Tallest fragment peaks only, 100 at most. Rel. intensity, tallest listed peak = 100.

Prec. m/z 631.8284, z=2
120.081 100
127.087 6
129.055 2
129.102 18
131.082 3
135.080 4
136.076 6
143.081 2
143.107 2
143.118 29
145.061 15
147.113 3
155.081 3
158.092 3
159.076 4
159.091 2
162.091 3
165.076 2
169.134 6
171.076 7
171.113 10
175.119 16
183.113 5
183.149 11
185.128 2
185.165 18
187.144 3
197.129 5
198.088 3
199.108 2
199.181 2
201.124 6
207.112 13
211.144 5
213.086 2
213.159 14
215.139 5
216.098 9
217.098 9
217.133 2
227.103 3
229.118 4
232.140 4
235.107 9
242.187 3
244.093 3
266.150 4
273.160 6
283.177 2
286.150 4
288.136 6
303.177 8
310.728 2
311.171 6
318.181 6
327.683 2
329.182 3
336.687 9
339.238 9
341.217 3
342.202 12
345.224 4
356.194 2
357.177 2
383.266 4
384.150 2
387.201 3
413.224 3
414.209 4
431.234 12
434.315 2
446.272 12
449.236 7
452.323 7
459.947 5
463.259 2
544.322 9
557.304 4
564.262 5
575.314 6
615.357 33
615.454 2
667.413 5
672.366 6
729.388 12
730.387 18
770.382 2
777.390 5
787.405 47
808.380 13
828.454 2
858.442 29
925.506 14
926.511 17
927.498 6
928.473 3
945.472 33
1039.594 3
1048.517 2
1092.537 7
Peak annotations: y(1) at 175.119; y(2) at 303.177; y(3) at 431.234; y(4) at 544.322; y(5) at 615.357; y(6) at 730.387; y(7) at 787.405; y(8) at 858.442; y(9) at 945.472; y(10) at 1092.537; b(2) at 171.113; b(3) at 318.181; y(1)-NH3 at 158.092; y(2)-NH3 at 286.150; y(3)-H2O at 413.224; y(3)-NH3 at 414.209; y(6)-NH3++ at 357.177; y(7)-NH3 at 770.382; b(4)-H2O at 387.201; a(2) at 143.118; int(SA-CO) at 131.082; int(SA) at 159.076; int(AL) at 185.128; int(SAG-H2O) at 198.088; int(FS-CO) at 207.112; int(SAG) at 216.098; int(FS-H2O) at 217.098; int(FS) at 235.107; int(AGD) at 244.093; F immonium at 120.081
Possible sequences: {"GLFSAGDALQQR": "confident"}
PTMs: none
Theoretical neutral mass: 1261.6415 Da
Mass error: +0.6 ppm
Cleavages seen: 10 of 11
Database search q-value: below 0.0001
Protein match: Mpv17-like protein (Mpv17l, Q99MS3)
Residues: 26-37
Precursor neutral mass: 1261.642 Da
Residues whose order the peaks leave open: G1-L2

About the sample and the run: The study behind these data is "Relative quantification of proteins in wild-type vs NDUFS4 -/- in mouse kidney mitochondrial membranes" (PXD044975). The sample was obtained from Mus musculus. The sample: material: kidney mitochondrial membranes; genotype: wild type; health: healthy; time: age 4-5 weeks. enzyme=trypsin. Tandem mass spectra were obtained on Q Exactive HF by means of HCD fragmentation.